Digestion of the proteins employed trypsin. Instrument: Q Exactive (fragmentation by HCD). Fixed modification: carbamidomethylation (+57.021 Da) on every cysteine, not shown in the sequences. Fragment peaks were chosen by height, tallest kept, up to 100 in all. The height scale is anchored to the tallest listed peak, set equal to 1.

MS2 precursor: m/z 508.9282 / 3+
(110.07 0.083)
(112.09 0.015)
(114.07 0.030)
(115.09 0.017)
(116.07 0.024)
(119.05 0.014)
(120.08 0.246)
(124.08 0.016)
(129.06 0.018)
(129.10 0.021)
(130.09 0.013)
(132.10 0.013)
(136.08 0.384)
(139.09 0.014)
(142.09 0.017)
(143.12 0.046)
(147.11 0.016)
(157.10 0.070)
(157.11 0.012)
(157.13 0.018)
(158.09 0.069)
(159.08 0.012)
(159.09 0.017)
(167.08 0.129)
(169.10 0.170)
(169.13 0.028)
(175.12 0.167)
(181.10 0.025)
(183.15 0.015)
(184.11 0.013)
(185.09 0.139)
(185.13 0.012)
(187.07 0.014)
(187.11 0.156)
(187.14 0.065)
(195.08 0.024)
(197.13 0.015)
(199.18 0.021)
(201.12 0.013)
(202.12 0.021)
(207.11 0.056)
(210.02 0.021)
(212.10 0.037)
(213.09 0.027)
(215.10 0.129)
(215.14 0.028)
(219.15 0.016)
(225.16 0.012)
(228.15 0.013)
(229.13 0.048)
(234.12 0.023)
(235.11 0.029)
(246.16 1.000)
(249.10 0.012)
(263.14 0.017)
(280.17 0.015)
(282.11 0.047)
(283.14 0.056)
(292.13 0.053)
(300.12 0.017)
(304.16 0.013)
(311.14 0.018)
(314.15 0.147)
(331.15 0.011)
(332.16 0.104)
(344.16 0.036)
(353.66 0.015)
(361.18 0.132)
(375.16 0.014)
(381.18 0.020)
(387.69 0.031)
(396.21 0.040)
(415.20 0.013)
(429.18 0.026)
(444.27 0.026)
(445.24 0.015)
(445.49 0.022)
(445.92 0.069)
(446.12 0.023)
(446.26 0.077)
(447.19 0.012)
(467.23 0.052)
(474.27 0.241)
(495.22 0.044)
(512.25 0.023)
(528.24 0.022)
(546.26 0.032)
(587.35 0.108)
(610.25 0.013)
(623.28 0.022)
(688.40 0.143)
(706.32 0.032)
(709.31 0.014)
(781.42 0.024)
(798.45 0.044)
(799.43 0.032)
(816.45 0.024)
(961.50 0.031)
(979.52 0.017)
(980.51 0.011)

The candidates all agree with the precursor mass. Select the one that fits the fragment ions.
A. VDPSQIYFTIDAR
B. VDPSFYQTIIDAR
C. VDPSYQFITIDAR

Final answer: B, VDPSFYQTIIDAR. Matched b and y fragment ions: 6 for A, 11 for B and 7 for C.

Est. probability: 99%
Interpreted peaks: 112.09 -> R-NH3 immonium, 120.08 -> F immonium, 136.08 -> Y immonium, 157.10 -> internal PS-CO, 157.11 -> y(1)-H2O, 158.09 -> y(1)-NH3, 159.08 -> internal DA-CO, 167.08 -> internal PS-H2O, 175.12 -> y(1), 181.10 -> y(3)^2, 185.09 -> internal PS, 187.07 -> internal DA, 187.11 -> a(2), 187.14 -> internal TI-CO, 197.13 -> internal TI-H2O, 207.11 -> internal SF-CO, 213.09 -> internal DP, 215.10 -> b(2), 215.14 -> internal TI, 228.15 -> y(2)-H2O, 229.13 -> y(2)-NH3, 235.11 -> internal SF, 246.16 -> y(2), 282.11 -> internal DPS-H2O, 283.14 -> internal FY-CO, 292.13 -> internal YQ, 300.12 -> internal DPS, 311.14 -> internal FY, 314.15 -> internal PSF-H2O, 332.16 -> internal PSF, 344.16 -> y(3)-NH3, 361.18 -> y(3), 381.18 -> b(4)-H2O, 447.19 -> internal DPSF, 474.27 -> y(4), 495.22 -> internal PSFY, 528.24 -> b(5)-H2O, 546.26 -> b(5), 587.35 -> y(5), 623.28 -> internal PSFYQ, 688.40 -> y(6), 798.45 -> y(7)-H2O, 799.43 -> y(7)-NH3, 816.45 -> y(7), 979.52 -> y(8)